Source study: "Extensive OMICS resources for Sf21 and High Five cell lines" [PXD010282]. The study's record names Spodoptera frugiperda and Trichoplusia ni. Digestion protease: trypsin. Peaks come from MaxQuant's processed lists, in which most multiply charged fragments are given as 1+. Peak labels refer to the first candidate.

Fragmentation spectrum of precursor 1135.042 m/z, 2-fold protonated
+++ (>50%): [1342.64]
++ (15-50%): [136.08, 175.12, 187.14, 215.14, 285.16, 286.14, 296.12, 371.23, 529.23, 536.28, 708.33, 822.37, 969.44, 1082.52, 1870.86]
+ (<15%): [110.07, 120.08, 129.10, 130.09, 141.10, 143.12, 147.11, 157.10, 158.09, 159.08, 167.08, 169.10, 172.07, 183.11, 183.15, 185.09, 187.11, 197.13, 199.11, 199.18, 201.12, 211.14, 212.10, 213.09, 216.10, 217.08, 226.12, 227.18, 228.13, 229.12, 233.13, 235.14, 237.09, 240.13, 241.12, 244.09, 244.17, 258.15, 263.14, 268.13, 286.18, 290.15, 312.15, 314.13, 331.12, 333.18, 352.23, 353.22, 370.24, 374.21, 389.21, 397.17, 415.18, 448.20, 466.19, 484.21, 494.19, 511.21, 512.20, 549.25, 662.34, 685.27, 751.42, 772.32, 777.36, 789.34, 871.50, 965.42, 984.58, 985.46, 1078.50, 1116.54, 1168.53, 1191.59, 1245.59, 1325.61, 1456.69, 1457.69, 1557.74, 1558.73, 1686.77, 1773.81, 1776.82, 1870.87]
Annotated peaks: 1342.64 y11, 969.44 y8, 175.12 y1, 536.28 y4, 1870.86 y16, 286.14 b3, 708.33 y6, 1082.52 y9, 822.37 y7, 529.23 int(PSETN), 296.12 int(PSE-H2O), 136.08 imm. Y, 185.09 int(PS), 1078.50 y19 2+, 314.13 int(PSE), 1457.69 y12 M+1, 167.08 int(PS-H2O), 258.15 a3, 415.18 int(PSET), 1245.59 y10, 1456.69 y12, 1557.74 y13, 120.08 imm. F, 290.15 y2, 157.10 int(PS-CO), 1773.81 y15, 268.13 b3-H2O, 229.12 b2, 211.14 int(LP), 216.10 int(TN), 389.21 y3, 1686.77 y14, 183.15 int(LP-CO), 212.10 int(NP), 172.07 int(NG), 201.12 a2, 374.21 int(PYL), 1325.61 y11-NH3, 217.08 int(SE), 158.09 y1-NH3
Sequence: LN[+0.9840]GLPSETNPYLFNGDFVDR
Match probability: 95%
Modified residues: deamidation on N2; Calculated mass: 2268.0699 Da; Intensity explained: 59%; Measured neutral mass: 2268.069 Da; Order taken from the database: G15-D16